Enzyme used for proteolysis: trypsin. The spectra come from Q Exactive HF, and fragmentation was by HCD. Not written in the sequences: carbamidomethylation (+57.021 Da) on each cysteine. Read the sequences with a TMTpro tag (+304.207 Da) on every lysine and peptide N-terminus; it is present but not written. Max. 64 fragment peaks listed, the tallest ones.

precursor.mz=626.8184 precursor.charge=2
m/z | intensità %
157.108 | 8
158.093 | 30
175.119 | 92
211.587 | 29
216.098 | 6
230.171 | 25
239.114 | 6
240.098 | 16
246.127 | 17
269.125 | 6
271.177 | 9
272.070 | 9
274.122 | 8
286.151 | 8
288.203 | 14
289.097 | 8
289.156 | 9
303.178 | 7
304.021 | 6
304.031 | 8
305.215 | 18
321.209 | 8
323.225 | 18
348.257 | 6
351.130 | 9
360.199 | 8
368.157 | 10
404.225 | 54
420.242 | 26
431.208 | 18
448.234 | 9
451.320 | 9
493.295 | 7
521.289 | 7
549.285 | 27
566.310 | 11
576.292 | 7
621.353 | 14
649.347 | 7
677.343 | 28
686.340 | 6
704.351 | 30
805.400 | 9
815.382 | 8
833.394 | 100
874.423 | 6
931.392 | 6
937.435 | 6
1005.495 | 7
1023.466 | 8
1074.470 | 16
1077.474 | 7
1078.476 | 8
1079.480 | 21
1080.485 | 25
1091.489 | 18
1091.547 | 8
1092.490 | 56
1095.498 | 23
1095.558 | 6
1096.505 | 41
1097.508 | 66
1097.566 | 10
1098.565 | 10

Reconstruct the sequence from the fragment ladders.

From precursor m/z 626.8184 and charge 2+, the neutral mass comes to 1251.622 Da.

For the y series, read from the C-terminus and start from water plus a proton (19.018):
y1 175.119: +156.101 = R
y2 288.203: +113.084 = L/I
y3 448.234: +160.031 = C(+57.02)
y4 576.292: +128.058 = Q
y5 704.351: +128.059 = Q
y6 833.394: +129.043 = E
Delta mass, final y ion to intact peptide (MH+): 419.24 = D with the terminal +304.21

b series from the N-terminal end, starting value H+ (1.007):
b1 420.242: +419.235 = D with the terminal +304.21
b2 549.285: +129.043 = E
b3 677.343: +128.058 = Q
b4 805.400: +128.057 = Q
The gap from the last b ion to the whole peptide (MH+, less water) is 429.22, which corresponds to a stretch of undetermined residues

The assignment is DEQQCLR, and calculation gives its mass as 1251.620 Da. The masses do not tell L from I, so that choice is not read from the ladders.

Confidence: firm, 99%
Annotation:
ion	m/z
y1-H2O	157.108
y1-NH3	158.093
y1	175.119
y2-NH3	271.177
y2	288.203
tag ion	305.215
b1	420.242
y3-NH3	431.208
y3	448.234
a2	521.289
b2	549.285
y4	576.292
a3	649.347
b3	677.343
y5	704.351
b4	805.400
y6-H2O	815.382
y6	833.394